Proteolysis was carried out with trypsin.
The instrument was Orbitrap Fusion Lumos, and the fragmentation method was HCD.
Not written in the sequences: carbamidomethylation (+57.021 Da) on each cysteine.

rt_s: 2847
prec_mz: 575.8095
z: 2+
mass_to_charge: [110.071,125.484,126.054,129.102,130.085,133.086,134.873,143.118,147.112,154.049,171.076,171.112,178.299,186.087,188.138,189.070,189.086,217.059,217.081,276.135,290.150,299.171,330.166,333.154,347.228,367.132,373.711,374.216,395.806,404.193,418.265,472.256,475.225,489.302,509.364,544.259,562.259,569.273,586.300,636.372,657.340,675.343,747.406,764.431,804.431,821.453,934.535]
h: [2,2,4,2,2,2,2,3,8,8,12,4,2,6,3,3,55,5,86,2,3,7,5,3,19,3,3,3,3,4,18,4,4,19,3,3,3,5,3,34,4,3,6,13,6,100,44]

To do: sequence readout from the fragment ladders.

The 2+ precursor ion, m/z 575.8095, has neutral mass 1149.604 Da.

y series, read from the C-terminus, starting from water plus a proton (19.018):
y1 147.112: +128.094 = K
y3 347.228: +200.116 = a mass that would fit L/I + S, or T + V
y4 418.265: +71.037 = A
y5 489.302: +71.037 = A
y6 636.372: +147.070 = F
y7 764.431: +128.059 = Q
y8 821.453: +57.022 = G
y9 934.535: +113.082 = L/I
Delta (MH+ - last y): 216.08 = a mass that would fit D + T, or E + S

b series, N-terminal residue first, counted from a proton (1.007):
b2 217.081: +216.074 = a mass that would fit D + T, or E + S
b3 330.166: +113.085 = L/I

Reading, N- to C-terminus: (216.074 Da)LGQFAA(200.116 Da)K (unresolved stretches are given as masses). Read L as L or I.

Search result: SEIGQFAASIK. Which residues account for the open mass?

216.074 Da is SE, whose residues add up to 216.075.
200.116 Da is SI, whose residues add up to 200.116.
Its calculated mass is 1149.603 Da, and the precursor gives 1149.604.

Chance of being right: 99%
Annotated peaks:
129.102,y1-H2O
130.085,y1-NH3
143.118,int(IG-CO)
147.112,y1
171.112,int(IG)
186.087,int(GQ)
189.086,a2
217.081,b2
276.135,int(QF)
290.150,int(FAA)
299.171,int(IGQ)
330.166,b3
333.154,int(GQF)
347.228,y3
373.711,y7-H2O(2+)
404.193,int(GQFA)
418.265,y4
489.302,y5
636.372,y6
747.406,y7-NH3
764.431,y7
804.431,y8-NH3
821.453,y8
934.535,y9